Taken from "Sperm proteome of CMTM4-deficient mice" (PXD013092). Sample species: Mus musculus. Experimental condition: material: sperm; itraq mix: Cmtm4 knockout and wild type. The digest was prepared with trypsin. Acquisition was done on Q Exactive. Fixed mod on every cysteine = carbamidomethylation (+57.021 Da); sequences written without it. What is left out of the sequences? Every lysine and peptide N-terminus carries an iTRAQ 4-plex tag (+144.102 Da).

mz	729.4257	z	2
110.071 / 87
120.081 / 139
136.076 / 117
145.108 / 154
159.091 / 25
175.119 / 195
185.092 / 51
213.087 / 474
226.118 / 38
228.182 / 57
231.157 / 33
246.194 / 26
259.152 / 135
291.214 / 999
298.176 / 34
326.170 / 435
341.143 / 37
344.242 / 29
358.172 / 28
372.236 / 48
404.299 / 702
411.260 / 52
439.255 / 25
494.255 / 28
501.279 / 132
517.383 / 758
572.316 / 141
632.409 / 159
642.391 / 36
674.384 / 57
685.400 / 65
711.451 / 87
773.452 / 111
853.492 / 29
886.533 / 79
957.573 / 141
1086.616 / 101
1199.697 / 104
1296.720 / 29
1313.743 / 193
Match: NLEAIVSVIAER
Confidence: confident
Modified residues: only the fixed ones | Molecular formula: C61[13C]3H112N17[15N]O20 | Calculated mass: 1456.8371 Da | Precursor error: -0.2 ppm | Bonds covered: 7 of 11 | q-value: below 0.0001 | Observed mass: 1456.837 Da | Order not fixed by the main ion series: S7-E11
Fragment ions: y1 at 175.12; intact tag at 145.11; y9 at 957.57; b4 at 572.32; b1 at 259.15; b3 at 501.28; y7 at 773.45; y11 at 1199.70; y10 at 1086.62; y8 at 886.53; b5 at 685.40; y6 at 674.38; b2 at 372.24; a1 at 231.16; a2 at 344.24; b7-H2O at 853.49; y3-NH3 at 358.17